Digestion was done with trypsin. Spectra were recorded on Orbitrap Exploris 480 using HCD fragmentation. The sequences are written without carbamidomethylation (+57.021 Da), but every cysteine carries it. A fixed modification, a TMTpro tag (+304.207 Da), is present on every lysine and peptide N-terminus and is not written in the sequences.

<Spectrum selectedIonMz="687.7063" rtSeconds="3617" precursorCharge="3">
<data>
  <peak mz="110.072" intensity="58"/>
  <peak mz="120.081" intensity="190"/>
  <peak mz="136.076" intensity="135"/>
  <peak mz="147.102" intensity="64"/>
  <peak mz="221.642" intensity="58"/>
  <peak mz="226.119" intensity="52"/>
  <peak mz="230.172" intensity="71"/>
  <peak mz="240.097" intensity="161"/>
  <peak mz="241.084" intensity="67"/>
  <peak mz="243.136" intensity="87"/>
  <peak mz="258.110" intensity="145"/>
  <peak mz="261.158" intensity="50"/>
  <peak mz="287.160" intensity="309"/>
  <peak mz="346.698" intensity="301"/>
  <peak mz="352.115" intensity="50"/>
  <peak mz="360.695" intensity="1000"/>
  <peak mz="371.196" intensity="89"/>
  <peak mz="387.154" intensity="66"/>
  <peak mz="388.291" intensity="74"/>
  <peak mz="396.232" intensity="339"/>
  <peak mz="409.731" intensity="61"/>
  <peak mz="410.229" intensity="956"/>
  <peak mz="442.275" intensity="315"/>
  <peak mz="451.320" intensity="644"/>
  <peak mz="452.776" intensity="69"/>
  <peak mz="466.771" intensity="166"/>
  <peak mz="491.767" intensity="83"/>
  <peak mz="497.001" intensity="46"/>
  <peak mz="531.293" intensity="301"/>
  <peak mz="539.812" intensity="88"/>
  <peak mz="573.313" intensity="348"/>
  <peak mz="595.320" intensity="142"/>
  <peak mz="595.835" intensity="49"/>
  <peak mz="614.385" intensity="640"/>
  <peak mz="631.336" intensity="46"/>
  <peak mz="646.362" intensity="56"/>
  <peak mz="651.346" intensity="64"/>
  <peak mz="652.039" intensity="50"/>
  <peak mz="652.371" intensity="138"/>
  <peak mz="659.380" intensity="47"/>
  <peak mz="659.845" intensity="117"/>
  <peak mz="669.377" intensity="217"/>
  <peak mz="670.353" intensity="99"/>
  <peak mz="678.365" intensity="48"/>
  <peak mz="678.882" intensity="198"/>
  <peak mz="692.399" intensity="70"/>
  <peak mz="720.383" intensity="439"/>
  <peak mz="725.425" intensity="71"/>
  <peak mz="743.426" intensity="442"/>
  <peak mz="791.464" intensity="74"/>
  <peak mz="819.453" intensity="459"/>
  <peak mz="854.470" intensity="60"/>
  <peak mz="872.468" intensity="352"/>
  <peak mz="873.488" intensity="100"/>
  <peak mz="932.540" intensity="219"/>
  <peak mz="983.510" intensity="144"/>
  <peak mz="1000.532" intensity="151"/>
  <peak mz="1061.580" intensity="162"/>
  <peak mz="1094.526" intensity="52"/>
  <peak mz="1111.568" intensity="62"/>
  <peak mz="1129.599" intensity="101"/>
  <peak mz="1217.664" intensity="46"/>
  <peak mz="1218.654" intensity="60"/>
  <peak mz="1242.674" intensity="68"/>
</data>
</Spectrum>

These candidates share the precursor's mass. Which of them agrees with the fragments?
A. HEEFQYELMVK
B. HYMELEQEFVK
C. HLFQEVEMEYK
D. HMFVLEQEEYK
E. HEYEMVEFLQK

Answer: D, HMFVLEQEEYK. Matching b and y ions: 3 for A, 3 for B, 6 for C, 19 for D and 3 for E.

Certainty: almost certain, 99%
Fragment matches: 451.320 -> y1; 614.385 -> y2; 743.426 -> y3; 872.468 -> y4; 1000.532 -> y5; 442.275 -> b1; 221.642 -> b1^2; 573.313 -> b2; 287.160 -> b2^2; 720.383 -> b3; 360.695 -> b3^2; 819.453 -> b4; 410.229 -> b4^2; 932.540 -> b5; 466.771 -> b5^2; 1061.580 -> b6; 531.293 -> b6^2; 595.320 -> b7^2; 659.845 -> b8^2; 725.425 -> y3-H2O; 854.470 -> y4-H2O; 983.510 -> y5-NH3; 491.767 -> y5-H2O^2; 1111.568 -> y6-H2O; 791.464 -> a4; 240.097 -> EQ-H2O internal; 243.136 -> LE internal; 258.110 -> EQ internal; 371.196 -> LEQ internal; 387.154 -> EQE internal; 110.072 -> imm H; 120.081 -> imm F; 136.076 -> imm Y